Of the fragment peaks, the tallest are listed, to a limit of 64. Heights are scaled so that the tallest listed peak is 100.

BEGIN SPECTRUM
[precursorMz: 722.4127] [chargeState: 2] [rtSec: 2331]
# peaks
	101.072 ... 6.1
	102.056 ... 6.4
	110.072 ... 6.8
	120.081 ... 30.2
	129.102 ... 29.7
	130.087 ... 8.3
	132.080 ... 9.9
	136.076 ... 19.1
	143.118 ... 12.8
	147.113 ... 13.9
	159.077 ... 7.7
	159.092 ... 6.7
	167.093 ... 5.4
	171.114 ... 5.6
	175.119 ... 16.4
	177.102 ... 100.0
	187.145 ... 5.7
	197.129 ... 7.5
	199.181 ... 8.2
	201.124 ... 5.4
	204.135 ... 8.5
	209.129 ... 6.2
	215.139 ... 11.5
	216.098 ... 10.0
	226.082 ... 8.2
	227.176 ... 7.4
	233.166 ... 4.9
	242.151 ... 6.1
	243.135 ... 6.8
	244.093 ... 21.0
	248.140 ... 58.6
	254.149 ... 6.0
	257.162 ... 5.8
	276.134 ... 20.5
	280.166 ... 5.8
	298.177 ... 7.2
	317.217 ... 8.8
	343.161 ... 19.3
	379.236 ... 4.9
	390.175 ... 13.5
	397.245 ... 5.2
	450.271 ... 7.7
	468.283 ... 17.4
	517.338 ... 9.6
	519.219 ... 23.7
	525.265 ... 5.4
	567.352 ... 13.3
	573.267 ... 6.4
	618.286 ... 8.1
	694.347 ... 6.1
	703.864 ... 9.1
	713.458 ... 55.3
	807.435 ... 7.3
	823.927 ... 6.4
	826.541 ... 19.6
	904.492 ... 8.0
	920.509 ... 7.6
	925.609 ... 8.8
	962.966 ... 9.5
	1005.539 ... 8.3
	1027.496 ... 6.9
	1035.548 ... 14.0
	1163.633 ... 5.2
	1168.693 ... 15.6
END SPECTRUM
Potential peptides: {"(+57.02)-FANEVIPVTVAVK": "70%", "something unlisted": "30%"}
Precursor neutral mass: 1442.811 Da
What each peak is:
  102.06 imm E
  120.08 imm F
  129.10 y1-H2O
  130.09 y1-NH3
  143.12 int VA-CO
  147.11 y1
  171.11 int VA
  177.10 a1
  197.13 int PV
  201.12 int VT
  216.10 int NE-CO
  226.08 int NE-H2O
  244.09 int NE
  248.14 a2
  276.13 b2
  280.17 int PVT-H2O
  298.18 int PVT
  317.22 y3
  343.16 int NEV
  390.18 b3
  397.25 int PVTV
  468.28 int PVTVA
  517.34 y5
  519.22 b4
  567.35 int PVTVAV
  618.29 b5
  713.46 y7
  826.54 y8
  925.61 y9
  1168.69 y11

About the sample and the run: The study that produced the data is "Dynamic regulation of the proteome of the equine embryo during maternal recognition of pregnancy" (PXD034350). The sample is from Equus caballus. Sample details: material: embryo (conceptus). Digestion was done with trypsin. Acquisition details: instrument Q Exactive HF, fragmentation HCD.